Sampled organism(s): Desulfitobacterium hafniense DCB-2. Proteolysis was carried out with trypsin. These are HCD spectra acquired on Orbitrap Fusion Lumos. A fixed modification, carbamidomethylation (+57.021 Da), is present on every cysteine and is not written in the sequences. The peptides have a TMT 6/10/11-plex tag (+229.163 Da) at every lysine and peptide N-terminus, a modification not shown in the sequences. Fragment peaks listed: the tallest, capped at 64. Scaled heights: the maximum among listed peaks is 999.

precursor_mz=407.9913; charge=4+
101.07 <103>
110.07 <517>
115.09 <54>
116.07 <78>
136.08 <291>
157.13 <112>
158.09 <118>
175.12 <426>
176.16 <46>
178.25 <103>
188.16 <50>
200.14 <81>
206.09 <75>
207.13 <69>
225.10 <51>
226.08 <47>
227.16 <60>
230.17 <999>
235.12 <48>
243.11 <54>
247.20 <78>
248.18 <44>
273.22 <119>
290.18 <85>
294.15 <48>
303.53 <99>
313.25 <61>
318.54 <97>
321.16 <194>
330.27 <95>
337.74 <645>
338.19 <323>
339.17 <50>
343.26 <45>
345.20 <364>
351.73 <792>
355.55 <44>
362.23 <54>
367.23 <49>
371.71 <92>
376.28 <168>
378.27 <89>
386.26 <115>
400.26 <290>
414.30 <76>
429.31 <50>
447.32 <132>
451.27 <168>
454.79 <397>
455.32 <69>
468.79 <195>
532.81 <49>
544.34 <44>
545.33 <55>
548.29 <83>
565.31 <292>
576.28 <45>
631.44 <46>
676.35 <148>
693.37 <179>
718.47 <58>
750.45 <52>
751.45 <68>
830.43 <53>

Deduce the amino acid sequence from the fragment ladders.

The precursor ion (m/z 407.9913, charge 4+) has a neutral mass of 1627.936 Da.

y ladder (C-terminus first), start = water + proton (19.018):
y1 175.12: +156.10 = R
y2 338.19: +163.07 = Y
y3 451.27: +113.08 = L/I
y4 565.31: +114.04 = N
y5 693.37: +128.06 = Q
y6 830.43: +137.06 = H
The last y ion falls 798.51 short of MH+, which corresponds to a gap of unknown composition

Combined: <798.51>HQNLYR. These steps give only the mass of each gap. Any L could be I.

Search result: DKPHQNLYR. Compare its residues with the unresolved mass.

798.51 Da is (tmt)-DK(tmt)P, whose residues add up to 798.501.
The peptide's calculated mass is 1627.920 Da.

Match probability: 99%
Matched peaks:
m/z 175.12: y1 +R
m/z 338.19: y2 +Y
m/z 451.27: y3 +L
m/z 565.31: y4 +N
m/z 693.37: y5 +Q
m/z 830.43: y6 +H
m/z 345.20: b1 +D
m/z 351.73: b2 2+ +K
m/z 400.26: b3 2+ +P
m/z 468.79: b4 2+ +H
m/z 355.55: b5 3+ +Q
m/z 158.09: y1-NH3
m/z 321.16: y2-NH3
m/z 548.29: y4-NH3
m/z 676.35: y5-NH3
m/z 207.13: int(PH-CO)
m/z 235.12: int(PH)
m/z 243.11: int(QN)
m/z 455.32: int(KP)
m/z 101.07: imm(Q)
m/z 110.07: imm(H)
m/z 136.08: imm(Y)
m/z 230.17: whole tag